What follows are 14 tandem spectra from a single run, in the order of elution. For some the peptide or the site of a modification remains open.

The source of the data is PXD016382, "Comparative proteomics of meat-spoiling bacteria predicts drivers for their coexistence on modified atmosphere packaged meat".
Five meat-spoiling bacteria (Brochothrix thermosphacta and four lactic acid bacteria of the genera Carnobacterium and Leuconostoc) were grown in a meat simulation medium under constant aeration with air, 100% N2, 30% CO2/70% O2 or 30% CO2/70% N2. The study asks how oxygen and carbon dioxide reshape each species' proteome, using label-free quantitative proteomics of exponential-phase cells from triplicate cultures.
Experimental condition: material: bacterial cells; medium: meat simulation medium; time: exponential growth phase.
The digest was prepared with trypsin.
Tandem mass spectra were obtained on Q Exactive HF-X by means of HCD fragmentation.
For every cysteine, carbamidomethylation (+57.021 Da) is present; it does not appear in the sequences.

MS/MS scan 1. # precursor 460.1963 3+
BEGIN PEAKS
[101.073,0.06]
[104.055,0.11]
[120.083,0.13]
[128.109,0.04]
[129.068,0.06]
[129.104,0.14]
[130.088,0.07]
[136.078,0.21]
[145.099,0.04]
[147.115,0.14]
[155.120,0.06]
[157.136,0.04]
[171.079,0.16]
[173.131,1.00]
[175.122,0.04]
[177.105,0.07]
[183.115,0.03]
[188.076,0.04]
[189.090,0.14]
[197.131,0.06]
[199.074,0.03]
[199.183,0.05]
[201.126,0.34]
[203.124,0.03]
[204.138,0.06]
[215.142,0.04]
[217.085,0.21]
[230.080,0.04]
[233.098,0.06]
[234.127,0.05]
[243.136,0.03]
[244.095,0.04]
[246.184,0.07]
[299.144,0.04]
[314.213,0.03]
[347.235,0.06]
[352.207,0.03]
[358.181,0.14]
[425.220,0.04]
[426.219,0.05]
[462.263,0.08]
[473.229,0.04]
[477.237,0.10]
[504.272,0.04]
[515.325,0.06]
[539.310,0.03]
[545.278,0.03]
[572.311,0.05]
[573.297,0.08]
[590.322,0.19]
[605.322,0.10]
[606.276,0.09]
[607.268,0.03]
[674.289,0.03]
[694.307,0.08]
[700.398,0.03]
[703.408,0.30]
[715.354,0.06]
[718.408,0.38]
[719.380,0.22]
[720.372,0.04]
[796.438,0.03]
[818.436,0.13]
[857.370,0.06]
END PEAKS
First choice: MENFYSCHYK
Match probability: 90%
Next best: none
Protein: ATP-dependent helicase/deoxyribonuclease subunit B (addB, A0AAW8RCI4)
Location: 830-839
Neutral mass: 1377.567 Da
Fragment assignments: 104.06 -> M immonium; 120.08 -> F immonium; 130.09 -> y1-NH3; 136.08 -> Y immonium; 147.12 -> y1; 233.10 -> a2; 607.27 -> y4; 694.31 -> y5; 857.37 -> y6

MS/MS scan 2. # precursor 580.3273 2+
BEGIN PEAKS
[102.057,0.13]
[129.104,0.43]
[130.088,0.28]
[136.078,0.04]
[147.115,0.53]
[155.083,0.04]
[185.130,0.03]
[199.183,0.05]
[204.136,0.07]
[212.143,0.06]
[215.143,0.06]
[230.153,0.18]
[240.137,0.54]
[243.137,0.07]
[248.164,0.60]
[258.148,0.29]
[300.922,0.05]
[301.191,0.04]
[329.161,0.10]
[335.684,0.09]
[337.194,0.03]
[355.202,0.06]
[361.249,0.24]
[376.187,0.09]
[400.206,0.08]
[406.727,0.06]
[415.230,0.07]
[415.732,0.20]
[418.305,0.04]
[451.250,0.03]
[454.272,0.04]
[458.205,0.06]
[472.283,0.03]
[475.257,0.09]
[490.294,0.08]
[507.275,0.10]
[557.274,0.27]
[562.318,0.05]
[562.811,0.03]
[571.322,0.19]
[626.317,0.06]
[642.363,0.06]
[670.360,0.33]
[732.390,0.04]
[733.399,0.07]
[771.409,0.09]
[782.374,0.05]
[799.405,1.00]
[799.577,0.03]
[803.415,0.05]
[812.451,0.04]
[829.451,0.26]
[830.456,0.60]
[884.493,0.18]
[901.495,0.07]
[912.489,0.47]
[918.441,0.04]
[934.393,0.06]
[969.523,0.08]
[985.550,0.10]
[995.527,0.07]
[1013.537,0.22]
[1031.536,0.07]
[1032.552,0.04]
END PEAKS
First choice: RGDEVIELTK
Match probability: 99%
Next best: none
Protein: DNA-binding response regulator (CKN69_12555, A0A2R8A261)
Location: 149-158
Neutral mass: 1158.640 Da
Fragment assignments: 102.06 -> E immonium; 129.10 -> y1-H2O; 130.09 -> y1-NH3; 147.12 -> y1; 215.14 -> int(LT); 230.15 -> y2-H2O; 243.14 -> int(IE); 248.16 -> y2; 329.16 -> b3; 335.68 -> b6++; 361.25 -> y3; 400.21 -> b7++; 458.21 -> b4; 472.28 -> y4-H2O; 490.29 -> y4; 507.28 -> b9++; 557.27 -> b5; 571.32 -> precursor-H2O++; 642.36 -> a6; 670.36 -> b6; 771.41 -> a7; 782.37 -> b7-NH3; 799.41 -> b7; 884.49 -> a8; 912.49 -> b8; 985.55 -> a9; 995.53 -> b9-H2O; 1013.54 -> b9
Another precursor seems to contribute: GSLAPGTVVGDGK, charge 2, m/z 579.32; its peaks: 204.14 -> y2; 258.15 -> b3; 376.19 -> y4; 475.26 -> y5; 829.45 -> y9

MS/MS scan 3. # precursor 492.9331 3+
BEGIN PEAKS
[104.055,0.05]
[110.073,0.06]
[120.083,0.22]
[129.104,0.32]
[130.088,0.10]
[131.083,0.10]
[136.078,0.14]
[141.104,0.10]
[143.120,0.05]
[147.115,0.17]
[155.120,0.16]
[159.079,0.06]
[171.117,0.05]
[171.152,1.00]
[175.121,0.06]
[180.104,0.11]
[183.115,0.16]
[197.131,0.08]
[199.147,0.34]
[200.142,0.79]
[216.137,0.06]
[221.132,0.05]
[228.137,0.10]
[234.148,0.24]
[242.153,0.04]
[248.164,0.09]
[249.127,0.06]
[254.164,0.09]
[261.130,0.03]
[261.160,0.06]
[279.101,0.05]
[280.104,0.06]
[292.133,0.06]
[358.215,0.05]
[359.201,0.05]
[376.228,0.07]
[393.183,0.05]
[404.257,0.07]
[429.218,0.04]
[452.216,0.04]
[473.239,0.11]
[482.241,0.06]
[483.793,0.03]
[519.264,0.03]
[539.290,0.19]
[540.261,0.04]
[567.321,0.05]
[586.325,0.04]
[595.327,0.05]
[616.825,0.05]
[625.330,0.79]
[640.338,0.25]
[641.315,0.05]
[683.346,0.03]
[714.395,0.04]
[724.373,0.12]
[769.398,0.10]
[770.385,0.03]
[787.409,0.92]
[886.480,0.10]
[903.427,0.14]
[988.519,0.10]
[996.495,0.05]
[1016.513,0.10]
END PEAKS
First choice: NIPRPNSMYGISK
Match probability: 99%
Next best: none
Protein: UDP-N-acetylglucosamine 4-epimerase (CKN69_01945, A0A2R7ZYY4)
Location: 119-131
Neutral mass: 1475.777 Da
Fragment assignments: 104.06 -> M immonium; 129.10 -> y1-H2O; 130.09 -> y1-NH3; 136.08 -> Y immonium; 147.12 -> y1; 200.14 -> a2; 216.14 -> y2-H2O; 228.14 -> b2; 234.15 -> y2; 404.26 -> y4; 567.32 -> y5; 625.33 -> y11++; 996.50 -> y9
Another precursor seems to contribute: VVFTYQTK, charge 2, m/z 493.28; its peaks: 199.15 -> b2; 248.16 -> y2; 539.29 -> y4; 640.34 -> y5; 787.41 -> y6; 886.48 -> y7

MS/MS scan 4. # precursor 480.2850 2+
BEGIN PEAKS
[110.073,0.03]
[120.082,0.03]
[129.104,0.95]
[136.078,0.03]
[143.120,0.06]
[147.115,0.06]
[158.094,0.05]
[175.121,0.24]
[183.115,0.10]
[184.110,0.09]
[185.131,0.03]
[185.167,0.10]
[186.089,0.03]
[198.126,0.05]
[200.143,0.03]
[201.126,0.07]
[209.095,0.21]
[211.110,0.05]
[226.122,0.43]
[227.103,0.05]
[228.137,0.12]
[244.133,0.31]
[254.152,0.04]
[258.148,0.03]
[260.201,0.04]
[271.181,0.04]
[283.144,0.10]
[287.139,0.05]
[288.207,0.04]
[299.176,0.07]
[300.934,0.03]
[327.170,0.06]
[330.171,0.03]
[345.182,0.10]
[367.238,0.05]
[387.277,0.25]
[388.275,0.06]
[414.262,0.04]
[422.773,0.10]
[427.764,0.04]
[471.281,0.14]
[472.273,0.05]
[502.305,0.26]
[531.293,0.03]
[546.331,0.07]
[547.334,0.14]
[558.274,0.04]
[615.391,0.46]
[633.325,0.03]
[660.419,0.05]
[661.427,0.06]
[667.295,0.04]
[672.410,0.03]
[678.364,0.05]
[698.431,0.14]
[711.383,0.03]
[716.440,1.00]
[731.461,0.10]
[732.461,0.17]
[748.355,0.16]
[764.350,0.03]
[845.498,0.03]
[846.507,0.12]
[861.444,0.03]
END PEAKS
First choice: DKTLDVLR
Match probability: 99%
Next best: none
Protein: Glycosyltransferase (CKN69_00240, A0A2R7ZXS3)
Location: 50-57
Neutral mass: 958.555 Da
Fragment assignments: 158.09 -> y1-NH3; 175.12 -> y1; 226.12 -> b2-H2O; 227.10 -> b2-NH3; 244.13 -> b2; 271.18 -> y2-NH3; 288.21 -> y2; 327.17 -> b3-H2O; 330.17 -> int(TLD); 345.18 -> b3; 387.28 -> y3; 414.26 -> y7-NH3++; 422.77 -> y7++; 471.28 -> precursor-H2O++; 502.31 -> y4; 615.39 -> y5; 698.43 -> y6-H2O; 716.44 -> y6

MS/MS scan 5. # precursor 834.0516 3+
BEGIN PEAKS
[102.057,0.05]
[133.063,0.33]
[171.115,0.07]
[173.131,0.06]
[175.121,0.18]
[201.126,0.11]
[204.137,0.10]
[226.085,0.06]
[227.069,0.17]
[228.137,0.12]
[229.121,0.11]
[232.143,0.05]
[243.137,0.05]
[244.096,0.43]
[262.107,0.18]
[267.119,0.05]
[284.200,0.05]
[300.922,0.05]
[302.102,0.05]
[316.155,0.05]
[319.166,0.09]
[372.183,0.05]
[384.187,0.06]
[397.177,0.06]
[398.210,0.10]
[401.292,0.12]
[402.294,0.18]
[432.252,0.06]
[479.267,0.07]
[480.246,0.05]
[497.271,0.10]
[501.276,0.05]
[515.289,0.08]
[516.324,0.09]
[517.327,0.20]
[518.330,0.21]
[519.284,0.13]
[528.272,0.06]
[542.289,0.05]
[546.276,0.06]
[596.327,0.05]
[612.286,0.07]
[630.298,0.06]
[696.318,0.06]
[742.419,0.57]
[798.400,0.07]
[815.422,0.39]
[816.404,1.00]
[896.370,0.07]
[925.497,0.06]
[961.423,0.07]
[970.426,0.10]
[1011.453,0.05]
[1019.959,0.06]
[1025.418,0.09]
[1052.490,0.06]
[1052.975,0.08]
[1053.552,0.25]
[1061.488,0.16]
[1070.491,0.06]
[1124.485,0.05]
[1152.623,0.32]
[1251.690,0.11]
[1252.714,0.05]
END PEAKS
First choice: EGDLLEGDHSDKTDAANGNVTVEN
Match probability: 90%
Next best: none
Protein: Transporter (MX635_06905, A0AAW8REQ7)
Location: 366-389
Neutral mass: 2499.133 Da
Fragment assignments: 102.06 -> a1; 133.06 -> y1; 244.10 -> y2-H2O; 262.11 -> y2; 302.10 -> b3; 397.18 -> b4-H2O; 528.27 -> b5; 696.32 -> b7-H2O; 961.42 -> b19-H2O++; 970.43 -> b19++; 1011.45 -> b20-NH3++; 1019.96 -> b20++; 1061.49 -> b21-H2O++; 1070.49 -> b21++

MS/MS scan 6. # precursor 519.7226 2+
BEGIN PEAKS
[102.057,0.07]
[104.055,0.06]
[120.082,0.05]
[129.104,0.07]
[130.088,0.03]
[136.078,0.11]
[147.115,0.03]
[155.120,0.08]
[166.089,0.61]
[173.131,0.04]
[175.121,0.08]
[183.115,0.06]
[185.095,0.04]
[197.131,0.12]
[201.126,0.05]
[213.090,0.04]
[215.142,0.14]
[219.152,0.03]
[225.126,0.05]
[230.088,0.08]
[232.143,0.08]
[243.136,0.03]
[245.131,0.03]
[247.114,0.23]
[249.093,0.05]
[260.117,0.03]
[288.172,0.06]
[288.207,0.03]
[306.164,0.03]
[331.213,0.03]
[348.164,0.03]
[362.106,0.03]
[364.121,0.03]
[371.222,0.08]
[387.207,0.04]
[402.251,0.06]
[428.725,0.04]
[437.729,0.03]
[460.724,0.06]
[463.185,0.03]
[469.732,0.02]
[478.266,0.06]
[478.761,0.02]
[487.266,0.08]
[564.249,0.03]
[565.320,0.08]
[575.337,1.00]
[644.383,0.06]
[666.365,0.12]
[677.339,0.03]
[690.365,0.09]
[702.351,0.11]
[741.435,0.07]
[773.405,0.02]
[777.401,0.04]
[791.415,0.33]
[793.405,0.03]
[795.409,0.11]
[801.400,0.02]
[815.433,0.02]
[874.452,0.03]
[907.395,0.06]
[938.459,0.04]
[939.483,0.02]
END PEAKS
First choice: MDDLEEMR
Match probability: 90%
Next best: none
Neutral mass: 1037.431 Da
Fragment assignments: 102.06 -> E immonium; 104.06 -> M immonium; 175.12 -> y1; 306.16 -> y2; 362.11 -> b3; 564.25 -> y4; 677.34 -> y5; 907.40 -> y7
Another precursor seems to contribute: KGTGTAADIPGLAQAGK, charge 3, m/z 519.29; its peaks: 147.12 -> y1; 644.38 -> y7; 702.35 -> b8; 741.44 -> y8; 815.43 -> b9

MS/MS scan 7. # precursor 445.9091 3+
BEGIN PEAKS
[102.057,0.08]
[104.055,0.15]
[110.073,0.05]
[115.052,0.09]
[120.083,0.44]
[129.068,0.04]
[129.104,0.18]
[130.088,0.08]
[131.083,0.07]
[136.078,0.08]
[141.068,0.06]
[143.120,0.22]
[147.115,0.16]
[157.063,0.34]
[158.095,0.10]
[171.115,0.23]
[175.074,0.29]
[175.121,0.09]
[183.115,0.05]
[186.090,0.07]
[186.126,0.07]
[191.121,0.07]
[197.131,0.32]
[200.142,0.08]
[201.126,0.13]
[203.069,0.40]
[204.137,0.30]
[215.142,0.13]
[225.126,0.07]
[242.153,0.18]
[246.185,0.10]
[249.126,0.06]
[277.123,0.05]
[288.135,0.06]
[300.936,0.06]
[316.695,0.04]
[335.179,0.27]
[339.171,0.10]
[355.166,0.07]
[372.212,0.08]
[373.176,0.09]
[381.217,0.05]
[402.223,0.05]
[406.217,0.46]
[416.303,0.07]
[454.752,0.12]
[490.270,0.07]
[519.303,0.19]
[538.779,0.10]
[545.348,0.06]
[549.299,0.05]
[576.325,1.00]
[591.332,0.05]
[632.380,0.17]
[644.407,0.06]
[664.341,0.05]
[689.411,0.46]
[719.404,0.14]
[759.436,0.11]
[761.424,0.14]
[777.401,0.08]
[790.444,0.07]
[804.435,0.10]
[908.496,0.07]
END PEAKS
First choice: ELNAFESEIRK
Match probability: 99%
Next best: none
Neutral mass: 1334.705 Da
Fragment assignments: 102.06 -> a1; 120.08 -> F immonium; 129.10 -> y1-H2O; 130.09 -> y1-NH3; 147.12 -> y1; 200.14 -> y3-NH3++; 215.14 -> a2; 225.13 -> b2-H2O; 316.70 -> y5++; 339.17 -> b3-H2O; 372.21 -> y6-H2O++; 381.22 -> y6++; 416.30 -> y3; 454.75 -> y7++; 490.27 -> y8++; 538.78 -> y9-NH3++; 545.35 -> y4; 632.38 -> y5; 761.42 -> y6; 908.50 -> y7

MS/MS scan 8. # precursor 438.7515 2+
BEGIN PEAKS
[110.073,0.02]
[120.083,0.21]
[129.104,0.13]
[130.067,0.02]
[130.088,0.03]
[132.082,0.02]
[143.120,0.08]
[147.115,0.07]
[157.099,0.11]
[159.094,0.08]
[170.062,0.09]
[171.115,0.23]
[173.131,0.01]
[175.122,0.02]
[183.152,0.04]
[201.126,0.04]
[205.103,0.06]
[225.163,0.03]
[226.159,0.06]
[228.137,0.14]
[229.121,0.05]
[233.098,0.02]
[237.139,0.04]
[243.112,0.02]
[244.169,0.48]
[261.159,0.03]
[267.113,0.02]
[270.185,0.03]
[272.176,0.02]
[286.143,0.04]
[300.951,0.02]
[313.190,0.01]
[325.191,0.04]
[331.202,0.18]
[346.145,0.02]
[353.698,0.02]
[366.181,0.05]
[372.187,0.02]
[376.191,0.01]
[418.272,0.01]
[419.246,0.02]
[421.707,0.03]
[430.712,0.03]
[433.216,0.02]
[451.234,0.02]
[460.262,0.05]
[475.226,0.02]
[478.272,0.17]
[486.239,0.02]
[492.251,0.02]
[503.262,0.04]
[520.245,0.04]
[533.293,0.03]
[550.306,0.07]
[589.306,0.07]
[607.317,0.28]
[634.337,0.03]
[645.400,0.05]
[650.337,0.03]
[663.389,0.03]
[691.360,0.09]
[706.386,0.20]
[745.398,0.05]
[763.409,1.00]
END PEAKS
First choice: IGVEFSPK
Match probability: 99%
Next best: none
Protein: DEAD-box ATP-dependent RNA helicase CshB (cshB, A0A2R8A1F1)
Location: 362-369
Neutral mass: 875.488 Da
Fragment assignments: 120.08 -> F immonium; 129.10 -> y1-H2O; 130.09 -> y1-NH3; 143.12 -> a2; 147.12 -> y1; 157.10 -> int(GV); 171.12 -> b2; 201.13 -> int(VE-CO); 226.16 -> y2-H2O; 229.12 -> int(VE); 244.17 -> y2; 270.19 -> b3; 286.14 -> int(GVE); 313.19 -> y3-H2O; 331.20 -> y3; 353.70 -> y6++; 376.19 -> int(VEF); 433.22 -> int(GVEF); 460.26 -> y4-H2O; 478.27 -> y4; 589.31 -> y5-H2O; 607.32 -> y5; 706.39 -> y6; 745.40 -> y7-H2O; 763.41 -> y7
Another precursor seems to contribute: WGTNFPR, charge 2, m/z 439.23; its peaks: 175.12 -> y1; 272.18 -> y2; 419.25 -> y3; 533.29 -> y4; 634.34 -> y5; 691.36 -> y6

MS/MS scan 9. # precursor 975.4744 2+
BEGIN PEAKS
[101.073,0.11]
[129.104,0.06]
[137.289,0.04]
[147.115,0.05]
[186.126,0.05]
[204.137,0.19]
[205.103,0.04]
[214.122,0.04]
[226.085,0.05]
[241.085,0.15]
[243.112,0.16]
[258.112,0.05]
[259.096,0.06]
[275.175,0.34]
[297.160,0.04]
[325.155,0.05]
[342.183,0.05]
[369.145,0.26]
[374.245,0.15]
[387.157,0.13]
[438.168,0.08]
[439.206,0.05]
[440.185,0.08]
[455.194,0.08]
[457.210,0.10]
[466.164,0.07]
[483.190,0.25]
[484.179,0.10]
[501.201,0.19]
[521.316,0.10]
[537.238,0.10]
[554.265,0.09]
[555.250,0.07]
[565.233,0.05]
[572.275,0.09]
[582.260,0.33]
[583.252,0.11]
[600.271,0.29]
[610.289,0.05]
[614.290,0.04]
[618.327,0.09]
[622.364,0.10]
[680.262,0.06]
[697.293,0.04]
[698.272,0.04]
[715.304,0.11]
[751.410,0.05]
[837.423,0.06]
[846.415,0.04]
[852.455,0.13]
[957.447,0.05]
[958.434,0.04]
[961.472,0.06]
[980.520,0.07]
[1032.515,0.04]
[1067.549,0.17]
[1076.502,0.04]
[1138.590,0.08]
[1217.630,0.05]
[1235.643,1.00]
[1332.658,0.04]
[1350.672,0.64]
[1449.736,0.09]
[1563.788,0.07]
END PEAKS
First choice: EEQNVDPASQTETFVAGK
Match probability: 99%
Next best: none
Protein: Glucose-6-phosphate 1-dehydrogenase (zwf, A0A2R8A1H6)
Location: 305-322
Neutral mass: 1948.934 Da
Fragment assignments: 101.07 -> Q immonium; 129.10 -> y1-H2O; 147.12 -> y1; 186.13 -> y2-H2O; 204.14 -> y2; 214.12 -> int(NV); 241.09 -> b2-H2O; 243.11 -> int(QN); 258.11 -> int(EQ); 259.10 -> b2; 275.18 -> y3; 342.18 -> int(QNV); 369.15 -> b3-H2O; 374.25 -> y4; 387.16 -> b3; 457.21 -> int(QNVD); 483.19 -> b4-H2O; 484.18 -> b4-NH3; 501.20 -> b4; 521.32 -> y5; 572.28 -> a5; 582.26 -> b5-H2O; 600.27 -> b5; 614.29 -> int(PASQTE); 618.33 -> y12++; 622.36 -> y6; 697.29 -> b6-H2O; 698.27 -> b6-NH3; 715.30 -> b6; 751.41 -> y7; 837.42 -> y16-H2O++; 852.46 -> y8; 980.52 -> y9; 1067.55 -> y10; 1138.59 -> y11; 1217.63 -> y12-H2O; 1235.64 -> y12; 1332.66 -> y13-H2O; 1350.67 -> y13; 1449.74 -> y14; 1563.79 -> y15

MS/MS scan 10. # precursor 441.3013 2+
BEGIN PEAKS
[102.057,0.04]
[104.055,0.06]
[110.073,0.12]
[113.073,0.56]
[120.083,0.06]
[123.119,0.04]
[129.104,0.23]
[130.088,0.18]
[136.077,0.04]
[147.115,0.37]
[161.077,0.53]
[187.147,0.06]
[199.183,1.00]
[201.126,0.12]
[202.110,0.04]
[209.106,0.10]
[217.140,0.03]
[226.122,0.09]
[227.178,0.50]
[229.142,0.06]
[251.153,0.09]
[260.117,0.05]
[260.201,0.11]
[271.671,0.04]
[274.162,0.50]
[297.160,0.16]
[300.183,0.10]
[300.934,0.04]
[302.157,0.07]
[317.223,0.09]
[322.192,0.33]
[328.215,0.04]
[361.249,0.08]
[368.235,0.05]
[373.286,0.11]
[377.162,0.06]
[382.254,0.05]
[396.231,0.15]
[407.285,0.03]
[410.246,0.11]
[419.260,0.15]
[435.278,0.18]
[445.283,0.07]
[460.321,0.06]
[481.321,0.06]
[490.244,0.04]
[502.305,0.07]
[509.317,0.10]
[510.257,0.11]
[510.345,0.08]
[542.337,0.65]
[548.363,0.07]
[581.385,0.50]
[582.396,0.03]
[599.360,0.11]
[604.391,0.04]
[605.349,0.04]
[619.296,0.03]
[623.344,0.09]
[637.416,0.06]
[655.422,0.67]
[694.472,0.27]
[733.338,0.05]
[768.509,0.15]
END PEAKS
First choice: IILPQAVK
Match probability: 99%
Next best: none
Neutral mass: 880.588 Da
Fragment assignments: 129.10 -> y1-H2O; 130.09 -> y1-NH3; 147.12 -> y1; 199.18 -> a2; 227.18 -> b2; 271.67 -> y5++; 297.16 -> int(PQA); 317.22 -> y3; 328.22 -> y6++; 396.23 -> int(PQAV); 410.25 -> int(LPQA); 445.28 -> y4; 542.34 -> y5; 655.42 -> y6; 768.51 -> y7

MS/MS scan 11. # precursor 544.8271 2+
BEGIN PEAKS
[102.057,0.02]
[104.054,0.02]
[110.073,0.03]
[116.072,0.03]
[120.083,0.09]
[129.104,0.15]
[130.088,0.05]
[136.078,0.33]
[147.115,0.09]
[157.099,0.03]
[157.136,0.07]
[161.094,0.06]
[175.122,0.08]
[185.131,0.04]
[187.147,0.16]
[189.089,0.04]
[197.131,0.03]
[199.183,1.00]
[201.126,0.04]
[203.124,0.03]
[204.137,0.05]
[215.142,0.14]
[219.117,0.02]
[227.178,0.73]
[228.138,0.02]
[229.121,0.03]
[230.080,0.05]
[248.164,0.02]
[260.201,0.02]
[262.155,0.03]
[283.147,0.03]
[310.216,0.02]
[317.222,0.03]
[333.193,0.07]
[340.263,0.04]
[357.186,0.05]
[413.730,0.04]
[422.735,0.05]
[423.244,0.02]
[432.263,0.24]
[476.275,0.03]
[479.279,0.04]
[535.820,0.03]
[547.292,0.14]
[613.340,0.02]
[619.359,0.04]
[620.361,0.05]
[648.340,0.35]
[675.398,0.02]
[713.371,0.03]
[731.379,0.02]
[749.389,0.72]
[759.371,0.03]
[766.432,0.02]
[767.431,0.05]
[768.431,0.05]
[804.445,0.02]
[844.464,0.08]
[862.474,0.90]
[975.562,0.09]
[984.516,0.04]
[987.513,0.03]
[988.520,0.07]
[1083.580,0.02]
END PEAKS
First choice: LLLTTDVASR
Match probability: 99%
Next best: none
Neutral mass: 1087.640 Da
Fragment assignments: 175.12 -> y1; 187.15 -> int(LT-CO); 197.13 -> int(LT-H2O); 199.18 -> a2; 215.14 -> int(LT); 227.18 -> b2; 262.16 -> y2; 333.19 -> y3; 340.26 -> b3; 422.74 -> y8-H2O++; 432.26 -> y4; 479.28 -> y9-H2O++; 535.82 -> precursor-H2O++; 547.29 -> y5; 648.34 -> y6; 731.38 -> y7-H2O; 749.39 -> y7; 844.46 -> y8-H2O; 862.47 -> y8; 975.56 -> y9

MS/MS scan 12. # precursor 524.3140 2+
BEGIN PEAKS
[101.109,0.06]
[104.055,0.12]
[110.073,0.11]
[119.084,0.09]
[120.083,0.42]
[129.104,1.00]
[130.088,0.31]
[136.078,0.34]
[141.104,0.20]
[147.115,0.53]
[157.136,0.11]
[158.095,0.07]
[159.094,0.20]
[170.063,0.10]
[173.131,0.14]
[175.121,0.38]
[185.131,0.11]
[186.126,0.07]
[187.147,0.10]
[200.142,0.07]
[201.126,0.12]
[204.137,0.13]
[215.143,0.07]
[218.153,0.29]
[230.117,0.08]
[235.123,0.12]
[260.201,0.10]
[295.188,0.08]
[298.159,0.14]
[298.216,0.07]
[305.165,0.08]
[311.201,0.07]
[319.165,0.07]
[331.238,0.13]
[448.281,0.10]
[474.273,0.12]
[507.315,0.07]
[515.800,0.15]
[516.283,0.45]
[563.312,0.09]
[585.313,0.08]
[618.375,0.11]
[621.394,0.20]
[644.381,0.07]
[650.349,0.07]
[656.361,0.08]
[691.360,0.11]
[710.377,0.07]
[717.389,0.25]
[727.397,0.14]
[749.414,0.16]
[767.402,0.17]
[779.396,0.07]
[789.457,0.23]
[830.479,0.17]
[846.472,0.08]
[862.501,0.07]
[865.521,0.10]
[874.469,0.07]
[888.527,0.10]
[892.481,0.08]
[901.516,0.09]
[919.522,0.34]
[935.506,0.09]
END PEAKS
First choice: KGLMGMVLAK
Match probability: 99%
Next best: none
Protein: Tetratricopeptide repeat protein (CKN69_11425, A0A7Z8CXN6)
Location: 177-186
Neutral mass: 1046.613 Da
Fragment assignments: 101.11 -> a1; 104.06 -> M immonium; 129.10 -> y1-H2O; 130.09 -> y1-NH3; 147.12 -> y1; 186.13 -> b2; 200.14 -> y2-H2O; 201.13 -> y2-NH3; 218.15 -> y2; 331.24 -> y3; 515.80 -> precursor-NH3++; 618.38 -> y6; 717.39 -> b7; 749.41 -> y7; 830.48 -> b8; 862.50 -> y8; 901.52 -> b9; 919.52 -> y9

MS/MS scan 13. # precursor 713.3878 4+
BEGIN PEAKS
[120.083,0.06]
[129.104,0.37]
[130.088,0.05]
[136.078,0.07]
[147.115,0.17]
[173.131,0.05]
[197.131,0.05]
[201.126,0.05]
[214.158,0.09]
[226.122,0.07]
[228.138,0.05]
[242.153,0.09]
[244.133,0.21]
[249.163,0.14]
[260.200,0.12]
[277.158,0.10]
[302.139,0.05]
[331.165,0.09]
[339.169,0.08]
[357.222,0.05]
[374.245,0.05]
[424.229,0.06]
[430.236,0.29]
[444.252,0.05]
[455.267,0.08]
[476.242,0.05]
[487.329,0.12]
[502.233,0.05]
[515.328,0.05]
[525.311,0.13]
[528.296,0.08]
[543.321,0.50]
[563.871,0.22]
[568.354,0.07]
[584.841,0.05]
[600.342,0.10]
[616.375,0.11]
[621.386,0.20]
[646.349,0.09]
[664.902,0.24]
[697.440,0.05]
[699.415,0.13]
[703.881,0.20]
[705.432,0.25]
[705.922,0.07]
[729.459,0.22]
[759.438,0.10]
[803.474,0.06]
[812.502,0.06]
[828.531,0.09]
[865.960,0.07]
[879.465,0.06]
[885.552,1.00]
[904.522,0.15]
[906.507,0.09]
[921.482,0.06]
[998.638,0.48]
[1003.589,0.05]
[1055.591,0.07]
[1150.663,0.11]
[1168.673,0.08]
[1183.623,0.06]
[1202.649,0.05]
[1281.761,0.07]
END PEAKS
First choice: SKNFTTTVLQNDSIVSEINGIAQDKK
Match probability: 60%
Next best: none
Neutral mass: 2849.522 Da
Fragment assignments: 120.08 -> F immonium; 129.10 -> y1-H2O; 130.09 -> y1-NH3; 147.12 -> y1; 759.44 -> y7; 865.96 -> y16++; 879.47 -> b8; 921.48 -> y17-NH3++; 1202.65 -> y11

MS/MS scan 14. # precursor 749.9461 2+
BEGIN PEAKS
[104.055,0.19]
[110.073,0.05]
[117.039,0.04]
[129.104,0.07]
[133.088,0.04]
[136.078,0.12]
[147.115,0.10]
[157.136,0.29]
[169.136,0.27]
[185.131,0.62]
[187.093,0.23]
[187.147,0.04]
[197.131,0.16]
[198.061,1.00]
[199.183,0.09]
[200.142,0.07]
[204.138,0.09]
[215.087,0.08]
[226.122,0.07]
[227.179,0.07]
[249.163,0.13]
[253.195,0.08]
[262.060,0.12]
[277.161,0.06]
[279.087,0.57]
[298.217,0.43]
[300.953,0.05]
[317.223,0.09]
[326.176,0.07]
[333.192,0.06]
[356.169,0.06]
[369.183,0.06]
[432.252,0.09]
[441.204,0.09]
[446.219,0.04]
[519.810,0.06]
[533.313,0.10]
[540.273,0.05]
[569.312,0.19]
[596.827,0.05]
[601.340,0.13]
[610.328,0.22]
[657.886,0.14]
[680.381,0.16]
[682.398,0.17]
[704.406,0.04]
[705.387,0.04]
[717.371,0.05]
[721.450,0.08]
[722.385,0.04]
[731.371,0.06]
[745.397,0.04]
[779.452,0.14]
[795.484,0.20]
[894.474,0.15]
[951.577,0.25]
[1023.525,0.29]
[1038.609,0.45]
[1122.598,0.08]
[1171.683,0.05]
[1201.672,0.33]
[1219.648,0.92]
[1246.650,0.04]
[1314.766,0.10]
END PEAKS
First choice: ALLYSGVILHDLGK
Match probability: 99%
Next best: none
Neutral mass: 1497.878 Da
Fragment assignments: 110.07 -> H immonium; 129.10 -> y1-H2O; 136.08 -> Y immonium; 147.12 -> y1; 157.14 -> a2; 185.13 -> b2; 204.14 -> y2; 298.22 -> b3; 317.22 -> y3; 432.25 -> y4; 519.81 -> y10++; 569.31 -> y5; 601.34 -> y11++; 657.89 -> y12++; 682.40 -> y6; 704.41 -> b7; 795.48 -> y7; 951.58 -> y9; 1038.61 -> y10; 1201.67 -> y11; 1314.77 -> y12